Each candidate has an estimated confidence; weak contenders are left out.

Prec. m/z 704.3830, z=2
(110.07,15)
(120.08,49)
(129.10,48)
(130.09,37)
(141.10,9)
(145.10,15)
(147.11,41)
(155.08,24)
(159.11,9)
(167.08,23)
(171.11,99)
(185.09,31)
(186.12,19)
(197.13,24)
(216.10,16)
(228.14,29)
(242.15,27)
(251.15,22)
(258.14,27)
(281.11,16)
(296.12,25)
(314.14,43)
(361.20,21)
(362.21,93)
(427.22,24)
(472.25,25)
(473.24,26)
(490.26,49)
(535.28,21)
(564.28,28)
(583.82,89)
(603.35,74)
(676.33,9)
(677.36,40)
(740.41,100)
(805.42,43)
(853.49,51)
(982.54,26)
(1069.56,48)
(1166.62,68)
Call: LGAPSELHLQSQK
P(correct): 99%
Error: -0.2 ppm
Share of listed intensity explained: 85%
Cleavages seen: 10 of 12
Observed mass: 1406.751 Da
Fragment assignments:
147.11  y1
362.21  y3
490.26  y4
603.35  y5
740.41  y6
853.49  y7
982.54  y8
1069.56  y9
535.28  y9++
1166.62  y10
583.82  y10++
171.11  b2
242.15  b3
805.42  b8
129.10  y1-H2O
130.09  y1-NH3
258.14  y2-NH3
472.25  y4-H2O
473.24  y4-NH3
167.08  PS-H2O internal
185.09  PS internal
216.10  QS internal
251.15  LH internal
296.12  PSE-H2O internal
314.14  PSE internal
427.22  PSEL internal
564.28  PSELH internal
677.36  PSELHL internal
110.07  H immonium

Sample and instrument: Origin (species): Homo sapiens. MS/MS fragmentation: HCD.